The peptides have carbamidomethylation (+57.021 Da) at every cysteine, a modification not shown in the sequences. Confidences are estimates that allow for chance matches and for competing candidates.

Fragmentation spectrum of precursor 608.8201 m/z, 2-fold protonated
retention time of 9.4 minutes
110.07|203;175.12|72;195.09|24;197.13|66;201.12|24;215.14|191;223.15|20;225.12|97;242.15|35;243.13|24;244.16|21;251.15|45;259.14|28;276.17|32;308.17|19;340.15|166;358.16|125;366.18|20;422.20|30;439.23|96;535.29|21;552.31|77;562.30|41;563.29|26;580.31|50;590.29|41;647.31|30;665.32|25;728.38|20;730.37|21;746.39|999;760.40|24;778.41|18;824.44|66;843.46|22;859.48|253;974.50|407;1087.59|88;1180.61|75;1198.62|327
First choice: ELDLHGLYTR [almost certain]
Theoretical neutral mass: 1215.6248 Da | Mass error: +0.7 ppm | Bonds covered: 8 of 9 | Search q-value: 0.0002
Labelled peaks: 175.12 y1+ +R, 276.17 y2+ +T, 439.23 y3+ +Y, 552.31 y4+ +L, 746.39 y6+ +HG, 859.48 y7+ +L, 974.50 y8+ +D, 1087.59 y9+ +L, 243.13 b2+ +EL, 358.16 b3+ +D, 665.32 b6+ +LHG, 778.41 b7+ +L, 259.14 y2-NH3+, 422.20 y3-NH3+, 535.29 y4-NH3+, 728.38 y6-H2O+, 225.12 b2-H2O+, 340.15 b3-H2O+, 590.29 b5-H2O+, 647.31 b6-H2O+, 760.40 b7-H2O+, 215.14 a2+, 195.09 internal HG, 223.15 internal LH-CO, 251.15 internal LH, 308.17 internal LHG, 366.18 internal DLH, 110.07 H immonium

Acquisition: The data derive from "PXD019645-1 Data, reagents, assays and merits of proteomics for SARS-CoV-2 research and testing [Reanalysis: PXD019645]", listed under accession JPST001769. The digestion used trypsin. The experiment used Orbitrap Fusion Lumos as its mass spectrometer.